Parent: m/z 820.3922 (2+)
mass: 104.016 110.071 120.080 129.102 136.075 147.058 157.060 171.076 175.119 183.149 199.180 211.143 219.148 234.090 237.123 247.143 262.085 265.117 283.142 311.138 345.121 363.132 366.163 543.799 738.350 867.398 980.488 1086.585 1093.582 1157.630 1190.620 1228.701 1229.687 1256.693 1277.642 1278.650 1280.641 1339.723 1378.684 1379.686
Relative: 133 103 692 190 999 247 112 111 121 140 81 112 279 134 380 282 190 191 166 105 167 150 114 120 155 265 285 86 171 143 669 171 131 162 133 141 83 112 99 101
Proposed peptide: C[+71.0371]STSPLLEACEFLR
Estimated confidence: 70%
Also possible: n/a
Neutral mass: 1638.770 Da
Fragment matches: [(175.12, "y1+ +R"), (738.35, "y6+"), (867.40, "y7+ +E"), (980.49, "y8+ +L"), (1093.58, "y9+ +L"), (1190.62, "y10+ +P"), (1277.64, "y11+ +S"), (1378.68, "y12+ +T"), (262.09, "b2+ +C[+71.0371]S"), (363.13, "b3+ +T"), (345.12, "b3-H2O+"), (147.06, "a1+"), (234.09, "a2+"), (183.15, "PL-CO internal"), (211.14, "PL internal"), (120.08, "imm(F)"), (1278.65, "y11+ isotope"), (1379.69, "y12+ isotope")]

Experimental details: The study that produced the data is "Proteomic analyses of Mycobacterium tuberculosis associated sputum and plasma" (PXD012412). Organisms in this study: Mycobacterium tuberculosis and Homo sapiens. Experimental condition: extract: FASP tryptic digest. Digestion: trypsin. Instrument: Q Exactive, HCD.